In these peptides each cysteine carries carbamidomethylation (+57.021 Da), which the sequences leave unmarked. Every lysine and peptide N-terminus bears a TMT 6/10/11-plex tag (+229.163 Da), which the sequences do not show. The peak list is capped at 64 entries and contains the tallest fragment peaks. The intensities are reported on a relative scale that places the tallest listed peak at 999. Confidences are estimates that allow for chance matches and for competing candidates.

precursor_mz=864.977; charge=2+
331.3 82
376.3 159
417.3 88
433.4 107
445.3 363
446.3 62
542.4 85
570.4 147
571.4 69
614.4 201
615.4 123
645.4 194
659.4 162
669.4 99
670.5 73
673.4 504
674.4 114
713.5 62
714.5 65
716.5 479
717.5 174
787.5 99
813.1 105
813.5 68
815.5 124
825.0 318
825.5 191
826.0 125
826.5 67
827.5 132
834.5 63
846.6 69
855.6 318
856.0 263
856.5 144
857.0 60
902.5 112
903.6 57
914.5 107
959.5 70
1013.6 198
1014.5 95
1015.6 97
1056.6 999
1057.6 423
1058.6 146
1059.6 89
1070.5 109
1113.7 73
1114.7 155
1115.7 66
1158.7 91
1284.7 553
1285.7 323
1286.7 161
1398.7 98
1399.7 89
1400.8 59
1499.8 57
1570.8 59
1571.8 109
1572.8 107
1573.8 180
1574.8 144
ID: TNPMPGSVGPWK [very strong]
Molecular formula: C73[13C]8H127N17[15N]2O20S
Monoisotopic mass: 1727.9435 Da
Share of listed intensity explained: 60%
Protein: Beta-crystallin A3 (CRYBA1, P11843)
Species: Bos taurus
Measured neutral mass: 1727.939 Da
Cleavage: one end was not made by the enzyme
Order not shown by the fragments: P10-W11
Peak assignments: 331.3 = b1, 376.3 = y1, 417.3 = a2, 445.3 = b2, 446.3 = b2 13C, 542.4 = b3, 645.4 = a4, 659.4 = y3, 673.4 = b4, 674.4 = b4 13C, 716.5 = y4, 717.5 = y4 13C, 815.5 = y5, 827.5 = b6, 855.6 = precursor-H2O^2, 902.5 = y6, 903.6 = y6 13C, 914.5 = b7, 959.5 = y7, 1013.6 = b8, 1014.5 = b8 13C, 1056.6 = y8, 1057.6 = y8 13C, 1070.5 = b9, 1284.7 = y10, 1285.7 = y10 13C, 1398.7 = y11, 1399.7 = y11 13C

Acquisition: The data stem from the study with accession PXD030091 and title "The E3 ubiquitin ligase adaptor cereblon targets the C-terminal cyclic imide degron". Species in the dataset: Homo sapiens and Bos taurus. Recorded for this sample: material: eye lens; extract: tryptic peptides, high-pH reversed-phase fraction; fraction: 4. Proteolysis: trypsin. Measured on Orbitrap Fusion Lumos (CID). Fragments were measured at unit resolution, so match them within 0.5 m/z.